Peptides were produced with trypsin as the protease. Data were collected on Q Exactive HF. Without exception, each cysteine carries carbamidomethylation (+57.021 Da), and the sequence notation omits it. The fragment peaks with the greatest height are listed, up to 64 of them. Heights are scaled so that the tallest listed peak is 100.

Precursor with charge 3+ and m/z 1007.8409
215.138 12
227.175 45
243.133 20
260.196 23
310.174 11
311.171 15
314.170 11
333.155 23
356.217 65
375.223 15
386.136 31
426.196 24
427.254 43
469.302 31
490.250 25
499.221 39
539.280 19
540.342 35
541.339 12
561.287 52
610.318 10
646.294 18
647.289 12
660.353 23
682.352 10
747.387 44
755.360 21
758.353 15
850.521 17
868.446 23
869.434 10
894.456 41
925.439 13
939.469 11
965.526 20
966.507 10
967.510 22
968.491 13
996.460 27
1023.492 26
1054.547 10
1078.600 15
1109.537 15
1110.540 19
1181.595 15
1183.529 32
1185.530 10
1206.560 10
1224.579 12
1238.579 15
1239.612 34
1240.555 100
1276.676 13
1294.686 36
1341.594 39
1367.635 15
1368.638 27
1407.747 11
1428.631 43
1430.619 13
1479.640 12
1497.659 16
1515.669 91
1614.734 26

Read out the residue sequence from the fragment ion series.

The precursor at m/z 1007.8409 with charge 3+ has a neutral mass of 3020.501 Da.

The y-ion series, read from the C-terminus, with a start of 19.018 (water plus a proton):
y2 260.196: +241.178 = a gap consistent with K + L/I
y3 375.223: +115.027 = D
y4 490.250: +115.027 = D
y5 561.287: +71.037 = A
y6 660.353: +99.066 = V
y7 747.387: +87.034 = S
y8 894.456: +147.069 = F
y9 1023.492: +129.036 = E
y10 1183.529: +160.037 = C(+57.02)
y11 1240.555: +57.026 = G
y12 1341.594: +101.039 = T
y13 1428.631: +87.037 = S
y14 1515.669: +87.038 = S
y15 1614.734: +99.065 = V
Intact peptide (MH+) less the final y ion: 1406.77 = residues left unassigned

For the b series, read from the N-terminus and start from a proton (1.007):
b2 227.175: +226.168 = maybe L/I + L/I
b3 356.217: +129.042 = E
b4 469.302: +113.085 = L/I
b5 540.342: +71.040 = A
b 965.526: +425.184 = residues left unassigned
b 1078.600: +113.074 = L/I
b 1294.686: +216.086 = a gap consistent with D + T, or E + S

Given the precursor mass, the b ion at 1294.686 and the y ion at 1614.734 break bonds that are 113.10 apart: L/I

Putting the steps together: <gap 226.168>ELA<gap 425.184>L<gap 216.086>LVSSTGCEFSVADD<gap 241.178>. This is not a full sequence. Any L could be I.

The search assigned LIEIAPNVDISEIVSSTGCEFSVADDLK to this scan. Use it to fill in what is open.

- LI: calculated 226.168, observed 226.168
- PNVD: calculated 425.191, observed 425.184
- SE: calculated 216.075, observed 216.086
- LK: calculated 241.179, observed 241.178
Calculated mass 3020.490 Da; observed 3020.501 Da.

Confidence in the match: 99%
Marked peaks:
y11	1240.555
y14	1515.669
b3	356.217
y5	561.287
b2	227.175
y7	747.387
int. IEIA	427.254
y13	1428.631
y8	894.456
y12	1341.594
b12	1294.686
b5	540.342
y10	1183.529
b4	469.302
y9	1023.492
y15	1614.734
y4	490.250
int. PNVD	426.196
y2	260.196
y6	660.353
int. IE	243.133
b9	965.526
int. PNVDI	539.280
y14-18	1497.659
int. PNV	311.171
b10	1078.600
y3	375.223
b12-18	1276.676
int. IE-28	215.138
int. EIA	314.170